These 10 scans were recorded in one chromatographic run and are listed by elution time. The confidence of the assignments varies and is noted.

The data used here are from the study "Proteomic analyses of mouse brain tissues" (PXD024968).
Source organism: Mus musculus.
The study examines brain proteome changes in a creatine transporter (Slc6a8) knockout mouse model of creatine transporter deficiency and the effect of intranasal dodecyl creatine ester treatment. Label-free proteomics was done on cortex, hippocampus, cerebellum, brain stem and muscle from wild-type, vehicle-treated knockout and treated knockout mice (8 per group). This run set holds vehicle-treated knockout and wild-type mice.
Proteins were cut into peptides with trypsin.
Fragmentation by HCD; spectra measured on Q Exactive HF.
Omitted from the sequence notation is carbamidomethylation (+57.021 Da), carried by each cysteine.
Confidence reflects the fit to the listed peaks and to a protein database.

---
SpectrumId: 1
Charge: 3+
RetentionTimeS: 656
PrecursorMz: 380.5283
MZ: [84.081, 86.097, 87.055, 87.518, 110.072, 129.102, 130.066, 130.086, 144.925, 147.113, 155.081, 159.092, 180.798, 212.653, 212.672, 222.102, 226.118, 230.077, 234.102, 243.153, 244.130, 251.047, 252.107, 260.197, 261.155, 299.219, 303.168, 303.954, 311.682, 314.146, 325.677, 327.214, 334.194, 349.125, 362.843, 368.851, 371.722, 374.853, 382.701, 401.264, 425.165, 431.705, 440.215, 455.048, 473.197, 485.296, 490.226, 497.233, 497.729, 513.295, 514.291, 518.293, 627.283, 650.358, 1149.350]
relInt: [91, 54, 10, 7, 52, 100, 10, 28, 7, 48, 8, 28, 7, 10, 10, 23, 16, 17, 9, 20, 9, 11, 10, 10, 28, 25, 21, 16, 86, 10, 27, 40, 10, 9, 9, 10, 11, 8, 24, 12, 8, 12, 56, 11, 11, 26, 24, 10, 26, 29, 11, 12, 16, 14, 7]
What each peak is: 84.081 (immonium K-NH3), 86.097 (immonium L/I), 87.055 (immonium N), 110.072 (immonium H), 129.102 (y1-H2O), 130.086 (y1-NH3), 147.113 (y1), 159.092 (immonium W), 230.077 (int ND), 244.130 (y2-NH3), 252.107 (int HN), 261.155 (y2), 299.219 (a3), 314.146 (y5^2+), 325.677 (b5^2+), 327.214 (b3), 374.853 (precursor-NH3^3+), 382.701 (b6^2+), 431.705 (b7-NH3^2+), 440.215 (b7^2+), 473.197 (y4-NH3), 485.296 (a4), 490.226 (y4), 497.233 (b8^2+), 513.295 (b4), 627.283 (y5), 650.358 (b5)
Best match: RGIWHNDNK (0.99)
Chemical formula: C49H74N18O14; Theoretical neutral mass: 1138.5632 Da; Cleavage: one end was not made by the enzyme

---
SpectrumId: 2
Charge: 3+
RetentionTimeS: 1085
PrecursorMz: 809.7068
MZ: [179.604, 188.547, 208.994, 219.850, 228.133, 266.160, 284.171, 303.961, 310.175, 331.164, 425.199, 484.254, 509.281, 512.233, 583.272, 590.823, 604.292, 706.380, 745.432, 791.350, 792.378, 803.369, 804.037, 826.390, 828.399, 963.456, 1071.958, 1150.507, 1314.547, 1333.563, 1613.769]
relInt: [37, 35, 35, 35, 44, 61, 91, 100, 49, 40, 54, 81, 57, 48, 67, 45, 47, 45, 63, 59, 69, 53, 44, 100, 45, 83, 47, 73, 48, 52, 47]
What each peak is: 266.160 (y2-H2O), 284.171 (y2), 331.164 (b3), 484.254 (y4), 604.292 (b6), 803.369 (precursor-H2O^3+), 826.390 (y7), 963.456 (y8), 1071.958 (b21^2+), 1333.563 (b14-NH3)
Best match: KSDTTAGEAGESSELHQVDAEHK via the M+1 peak (0.90)
Chemical formula: C98H156N30O42; Theoretical neutral mass: 2425.0993 Da

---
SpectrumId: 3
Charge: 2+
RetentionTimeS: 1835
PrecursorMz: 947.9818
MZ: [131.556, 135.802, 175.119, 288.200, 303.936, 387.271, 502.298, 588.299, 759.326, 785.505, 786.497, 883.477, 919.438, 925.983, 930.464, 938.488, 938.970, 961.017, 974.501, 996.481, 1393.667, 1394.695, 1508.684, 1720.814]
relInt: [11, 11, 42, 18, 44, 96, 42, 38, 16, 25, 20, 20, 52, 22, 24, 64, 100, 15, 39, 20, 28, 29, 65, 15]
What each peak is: 175.119 (y1), 288.200 (y2), 387.271 (y3), 502.298 (y4), 786.497 (y6), 938.970 (precursor-H2O^2+), 1393.667 (b11), 1508.684 (b12), 1720.814 (b14)
Best match: ELTYQTEEDRKN[Deamidated]VLR (0.75)

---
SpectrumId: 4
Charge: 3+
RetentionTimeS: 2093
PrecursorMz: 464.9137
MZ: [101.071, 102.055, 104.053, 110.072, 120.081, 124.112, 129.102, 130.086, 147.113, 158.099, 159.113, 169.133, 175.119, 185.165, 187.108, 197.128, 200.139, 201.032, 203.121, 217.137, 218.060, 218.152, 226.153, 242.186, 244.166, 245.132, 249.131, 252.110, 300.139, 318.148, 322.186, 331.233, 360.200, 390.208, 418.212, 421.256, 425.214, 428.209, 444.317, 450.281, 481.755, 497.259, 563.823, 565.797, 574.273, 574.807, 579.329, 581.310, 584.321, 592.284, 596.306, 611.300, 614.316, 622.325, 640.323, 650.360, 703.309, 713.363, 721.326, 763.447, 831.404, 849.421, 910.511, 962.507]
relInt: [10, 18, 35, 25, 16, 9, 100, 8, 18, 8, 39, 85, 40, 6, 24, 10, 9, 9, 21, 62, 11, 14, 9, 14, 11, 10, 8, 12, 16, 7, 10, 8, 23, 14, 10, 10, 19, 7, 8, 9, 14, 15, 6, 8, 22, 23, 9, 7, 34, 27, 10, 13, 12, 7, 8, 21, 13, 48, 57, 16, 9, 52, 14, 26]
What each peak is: 102.055 (immonium E), 104.053 (immonium M), 175.119 (y1), 217.137 (a2), 245.132 (b2), 300.139 (int MSV-H2O), 318.148 (int MSV), 390.208 (y4), 425.214 (y7^2+), 481.755 (y8^2+), 565.797 (y10-H2O^2+), 574.273 (y5-H2O), 574.807 (y10^2+), 592.284 (y5), 640.323 (y11^2+), 703.309 (y6-H2O), 721.326 (y6), 831.404 (y7-H2O), 849.421 (y7), 962.507 (y8)
Best match: IMSVIKEW[Oxidation]GTGR (0.90)
Chemical formula: C61H101N17O18S; Theoretical neutral mass: 1391.7231 Da

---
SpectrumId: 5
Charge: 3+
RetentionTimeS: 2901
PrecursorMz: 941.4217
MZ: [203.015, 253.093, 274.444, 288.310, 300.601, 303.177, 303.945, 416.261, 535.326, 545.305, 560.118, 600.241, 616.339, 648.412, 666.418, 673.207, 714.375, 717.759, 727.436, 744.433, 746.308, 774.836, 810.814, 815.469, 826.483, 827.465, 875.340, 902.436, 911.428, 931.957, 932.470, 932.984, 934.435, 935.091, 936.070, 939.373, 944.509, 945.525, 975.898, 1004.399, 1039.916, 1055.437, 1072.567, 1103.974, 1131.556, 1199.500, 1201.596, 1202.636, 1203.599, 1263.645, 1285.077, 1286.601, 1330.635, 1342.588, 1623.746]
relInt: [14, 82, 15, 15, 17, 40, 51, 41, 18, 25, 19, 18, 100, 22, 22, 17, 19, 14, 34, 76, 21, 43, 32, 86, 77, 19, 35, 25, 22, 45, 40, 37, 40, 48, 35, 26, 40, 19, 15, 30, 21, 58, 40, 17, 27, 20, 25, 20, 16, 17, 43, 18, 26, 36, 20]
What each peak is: nothing assigned
Best match: none found

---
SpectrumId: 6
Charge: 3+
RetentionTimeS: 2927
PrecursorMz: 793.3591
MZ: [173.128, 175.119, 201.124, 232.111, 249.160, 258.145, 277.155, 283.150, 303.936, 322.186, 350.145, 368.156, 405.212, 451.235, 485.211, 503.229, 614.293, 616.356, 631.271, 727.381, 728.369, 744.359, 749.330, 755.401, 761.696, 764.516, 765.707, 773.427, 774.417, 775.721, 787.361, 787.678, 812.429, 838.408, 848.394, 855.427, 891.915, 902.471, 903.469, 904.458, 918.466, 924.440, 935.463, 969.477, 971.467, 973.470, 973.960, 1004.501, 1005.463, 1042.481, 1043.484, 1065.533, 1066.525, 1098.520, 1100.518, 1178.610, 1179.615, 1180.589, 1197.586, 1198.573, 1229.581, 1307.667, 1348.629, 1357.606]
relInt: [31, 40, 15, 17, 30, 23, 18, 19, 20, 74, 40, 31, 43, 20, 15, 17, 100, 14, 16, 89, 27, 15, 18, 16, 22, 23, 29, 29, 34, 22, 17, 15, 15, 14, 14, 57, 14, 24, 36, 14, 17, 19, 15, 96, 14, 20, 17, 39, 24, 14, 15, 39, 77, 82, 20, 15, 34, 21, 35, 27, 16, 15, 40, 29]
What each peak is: 175.119 (y1), 249.160 (int IY-CO), 277.155 (int IY), 322.186 (y2), 350.145 (b3-H2O), 368.156 (b3), 405.212 (int QIY), 503.229 (int VDKC), 614.293 (y4), 631.271 (b10-H2O^2+), 727.381 (y5), 838.408 (y6-NH3), 855.427 (y6), 969.477 (y7), 1005.463 (y15^2+), 1098.520 (y8), 1197.586 (y9), 1357.606 (y10)
Best match: ETHYM[Oxidation]VDKCVENQIYEFR via the M+1 peak (0.99)
Chemical formula: C103H153N27O34S2; Theoretical neutral mass: 2376.0515 Da

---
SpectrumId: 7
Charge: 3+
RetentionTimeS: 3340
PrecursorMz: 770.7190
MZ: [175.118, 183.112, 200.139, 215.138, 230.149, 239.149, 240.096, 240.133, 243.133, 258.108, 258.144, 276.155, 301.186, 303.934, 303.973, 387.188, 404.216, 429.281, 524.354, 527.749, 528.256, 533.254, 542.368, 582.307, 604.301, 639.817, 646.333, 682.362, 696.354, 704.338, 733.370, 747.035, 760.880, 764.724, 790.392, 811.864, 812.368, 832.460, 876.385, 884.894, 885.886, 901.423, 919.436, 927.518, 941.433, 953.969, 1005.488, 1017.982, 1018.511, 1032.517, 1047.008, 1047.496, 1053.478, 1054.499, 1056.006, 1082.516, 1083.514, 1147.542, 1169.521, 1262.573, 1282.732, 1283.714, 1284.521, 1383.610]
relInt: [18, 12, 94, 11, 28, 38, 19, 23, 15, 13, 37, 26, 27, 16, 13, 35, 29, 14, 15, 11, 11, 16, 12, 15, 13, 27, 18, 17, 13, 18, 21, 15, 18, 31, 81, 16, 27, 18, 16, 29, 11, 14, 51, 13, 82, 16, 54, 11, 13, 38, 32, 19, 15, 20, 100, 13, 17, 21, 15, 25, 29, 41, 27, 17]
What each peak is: 183.112 (b2-NH3), 200.139 (b2), 215.138 (int LE-CO), 230.149 (int KT), 240.096 (int EQ-H2O), 243.133 (int LE), 258.108 (int EQ), 258.144 (y2-H2O), 276.155 (y2), 301.186 (b3), 387.188 (y3-NH3), 404.216 (y3), 429.281 (b4), 524.354 (b5-H2O), 533.254 (y4), 542.368 (b5), 582.307 (b10^2+), 639.817 (b11^2+), 646.333 (y5), 696.354 (b12^2+), 704.338 (y18^3+), 733.370 (y6), 747.035 (y19^3+), 760.880 (b13^2+), 764.724 (precursor-H2O^3+), 790.392 (y7), 811.864 (y14-NH3^2+), 812.368 (y14-NH3^2+ 13C), 876.385 (y15-NH3^2+), 884.894 (y15^2+), 901.423 (y8-H2O), 919.436 (y8), 927.518 (b8), 941.433 (y16^2+), 953.969 (b17^2+), 1005.488 (y17^2+), 1032.517 (y9), 1047.008 (y18-H2O^2+), 1047.496 (y18-NH3^2+), 1056.006 (y18^2+), 1082.516 (b19^2+), 1147.542 (y10), 1383.610 (y12)
Best match: AKTKLEQQVDDLEGSLEQEK, carrying a sodium ion in place of a proton (+21.982 Da) at an undetermined site (0.90)

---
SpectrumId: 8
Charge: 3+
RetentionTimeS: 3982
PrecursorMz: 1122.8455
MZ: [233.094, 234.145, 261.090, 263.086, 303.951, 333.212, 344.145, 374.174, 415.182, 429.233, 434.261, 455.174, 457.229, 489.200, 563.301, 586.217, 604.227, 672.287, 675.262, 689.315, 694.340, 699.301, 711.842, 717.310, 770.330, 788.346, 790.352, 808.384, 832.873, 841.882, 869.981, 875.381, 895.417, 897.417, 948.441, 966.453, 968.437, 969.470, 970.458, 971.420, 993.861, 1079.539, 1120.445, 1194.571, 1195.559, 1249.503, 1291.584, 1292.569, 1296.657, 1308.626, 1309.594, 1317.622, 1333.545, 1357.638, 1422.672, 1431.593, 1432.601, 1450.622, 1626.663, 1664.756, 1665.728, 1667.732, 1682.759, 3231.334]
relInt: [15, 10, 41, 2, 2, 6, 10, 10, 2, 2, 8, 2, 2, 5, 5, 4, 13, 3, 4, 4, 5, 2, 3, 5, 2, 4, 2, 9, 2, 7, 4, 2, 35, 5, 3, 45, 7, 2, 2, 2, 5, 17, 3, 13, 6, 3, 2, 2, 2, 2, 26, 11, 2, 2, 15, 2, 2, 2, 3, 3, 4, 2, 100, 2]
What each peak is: 711.842 (b11^2+), 832.873 (y14-H2O^2+), 841.882 (y14^2+), 1195.559 (y10), 1308.626 (y11), 1422.672 (b11), 1664.756 (y14-H2O), 1665.728 (y14-NH3), 1667.732 (b13-NH3), 1682.759 (y14)
Best match: YCQEELDRLSKDFMENISTFFVPCGH[Oxidation]K (0.20) or YCQEELDRLSKDFMENISTFFVP[Oxidation]CGHK (0.10)

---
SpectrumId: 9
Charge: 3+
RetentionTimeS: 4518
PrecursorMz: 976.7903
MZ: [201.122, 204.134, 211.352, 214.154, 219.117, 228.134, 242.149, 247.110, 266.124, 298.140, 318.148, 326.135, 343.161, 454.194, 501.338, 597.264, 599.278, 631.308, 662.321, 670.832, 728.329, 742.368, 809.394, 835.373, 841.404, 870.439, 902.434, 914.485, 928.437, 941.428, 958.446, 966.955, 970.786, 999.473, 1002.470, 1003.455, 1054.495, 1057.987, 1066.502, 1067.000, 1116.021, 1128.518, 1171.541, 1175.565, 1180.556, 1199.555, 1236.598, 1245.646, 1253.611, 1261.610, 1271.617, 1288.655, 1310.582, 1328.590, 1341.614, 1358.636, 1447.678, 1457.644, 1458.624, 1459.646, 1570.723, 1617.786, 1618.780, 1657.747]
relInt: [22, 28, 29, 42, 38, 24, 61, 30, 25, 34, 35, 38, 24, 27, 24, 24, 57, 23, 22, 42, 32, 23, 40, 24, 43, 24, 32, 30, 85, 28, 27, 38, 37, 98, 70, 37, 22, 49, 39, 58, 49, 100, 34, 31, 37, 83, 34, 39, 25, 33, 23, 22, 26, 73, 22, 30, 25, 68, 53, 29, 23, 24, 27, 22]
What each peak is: 201.122 (int SL), 204.134 (y2), 214.154 (a2), 242.149 (b2), 599.278 (y5), 742.368 (b6), 841.404 (y7), 928.437 (y8), 941.428 (b8-NH3), 958.446 (b8), 970.786 (precursor-H2O^3+), 999.473 (y9), 1054.495 (b9-NH3), 1128.518 (y10), 1199.555 (y11), 1253.611 (b11-H2O), 1271.617 (b11), 1310.582 (y12-H2O), 1328.590 (y12), 1341.614 (b12-NH3), 1358.636 (b12), 1457.644 (y13), 1570.723 (y14), 1657.747 (y15)
Best match: QIDQEKSELQ[Deamidated]ASLEEAEASLEHEEGK (0.75) or QIDQ[Deamidated]EKSELQASLEEAEASLEHEEGK (0.10)

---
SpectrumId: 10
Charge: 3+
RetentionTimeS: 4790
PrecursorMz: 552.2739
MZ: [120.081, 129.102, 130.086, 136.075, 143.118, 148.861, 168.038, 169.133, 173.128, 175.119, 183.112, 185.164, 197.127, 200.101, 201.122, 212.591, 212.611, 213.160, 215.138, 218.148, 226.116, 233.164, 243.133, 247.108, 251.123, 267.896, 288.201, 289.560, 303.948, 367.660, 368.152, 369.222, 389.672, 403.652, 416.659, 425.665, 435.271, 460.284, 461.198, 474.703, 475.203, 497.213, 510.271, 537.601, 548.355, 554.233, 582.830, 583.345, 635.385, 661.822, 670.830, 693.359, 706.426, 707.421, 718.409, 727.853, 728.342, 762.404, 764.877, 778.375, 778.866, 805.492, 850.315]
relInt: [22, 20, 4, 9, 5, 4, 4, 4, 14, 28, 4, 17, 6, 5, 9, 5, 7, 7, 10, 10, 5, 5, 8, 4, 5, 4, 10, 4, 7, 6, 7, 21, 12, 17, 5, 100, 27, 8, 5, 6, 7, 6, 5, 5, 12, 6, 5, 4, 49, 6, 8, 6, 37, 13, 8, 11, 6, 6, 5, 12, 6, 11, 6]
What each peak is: 120.081 (immonium F), 173.128 (a2), 175.119 (y1), 183.112 (b2-H2O), 201.122 (b2), 288.201 (y2), 435.271 (y3), 548.355 (y4), 635.385 (y5), 661.822 (y12-H2O^2+), 670.830 (y12^2+), 706.426 (y6), 727.853 (y13^2+), 778.375 (y14^2+), 805.492 (y7), 850.315 (b8)
Best match: VTNPVGEDVASIFLR and a calcium ion in place of two protons (+37.947 Da), position not fixed by the fragments (0.90)